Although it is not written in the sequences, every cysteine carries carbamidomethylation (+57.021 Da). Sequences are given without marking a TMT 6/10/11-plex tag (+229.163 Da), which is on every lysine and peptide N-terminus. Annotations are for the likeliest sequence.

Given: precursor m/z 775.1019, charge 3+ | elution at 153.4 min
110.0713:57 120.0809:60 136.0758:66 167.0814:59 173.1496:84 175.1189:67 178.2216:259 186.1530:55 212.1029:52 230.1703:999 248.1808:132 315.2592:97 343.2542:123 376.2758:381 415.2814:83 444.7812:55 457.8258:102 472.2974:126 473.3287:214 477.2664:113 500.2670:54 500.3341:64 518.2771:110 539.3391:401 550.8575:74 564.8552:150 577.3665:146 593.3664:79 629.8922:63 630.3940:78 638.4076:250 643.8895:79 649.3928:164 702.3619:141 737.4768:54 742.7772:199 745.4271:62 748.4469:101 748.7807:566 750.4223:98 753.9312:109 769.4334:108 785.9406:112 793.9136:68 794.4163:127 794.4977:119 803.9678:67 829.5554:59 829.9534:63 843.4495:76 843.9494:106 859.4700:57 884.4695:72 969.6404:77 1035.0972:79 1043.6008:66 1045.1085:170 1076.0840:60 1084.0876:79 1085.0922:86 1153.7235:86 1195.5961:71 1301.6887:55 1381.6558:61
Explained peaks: 376.28 is y1 +K, 539.34 is y2 +Y, 638.41 is y3 +V, 737.48 is y4 +V, 794.50 is y5 +G, 1195.60 is y8 +GTY(+79.97), 1381.66 is y10 +GE, 343.25 is b1 +I, 472.30 is b2 +E, 829.56 is b3 +K, 415.28 is b3++, 500.33 is b5++ +IG, 564.86 is b6++ +E, 593.37 is b7++ +G, 643.89 is b8++ +T, 793.91 is b10++ +Y(+79.97)G, 843.45 is b11++ +V, 884.47 is b12-NH3++, 315.26 is a1, 769.43 is prec-NH3+++, 136.08 is immonium Y, 230.17 is cleaved tag, 794.42 is b10++ isotope, 843.95 is b11++ isotope
Best candidate: IEKIGEGTY(+79.97)GVVYK
Confidence: 99%
Other contenders: none close
Modifications: phosphorylation on Y9 | Elemental formula: C96[13C]12H175N19[15N]3O31P | Error: -0.3 ppm | Bonds covered: 13 of 13 | Precursor neutral mass: 2322.284 Da | Order not fixed by the main ion series: none

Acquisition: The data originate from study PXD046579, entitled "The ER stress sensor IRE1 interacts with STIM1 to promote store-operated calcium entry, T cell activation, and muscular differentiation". The analysed material came from Mus musculus. Sample conditions: strain: mouse embryonic fibroblasts; material: cells; medium: 25 mM glucose medium; extract: Fe-NTA phosphopeptide enrichment; mixed genotypes: IRE1 knockout and IRE1 knockout with IRE1-HA re-expression. The proteins had been digested by trypsin. Instrument: Orbitrap Fusion Lumos; fragmentation: HCD.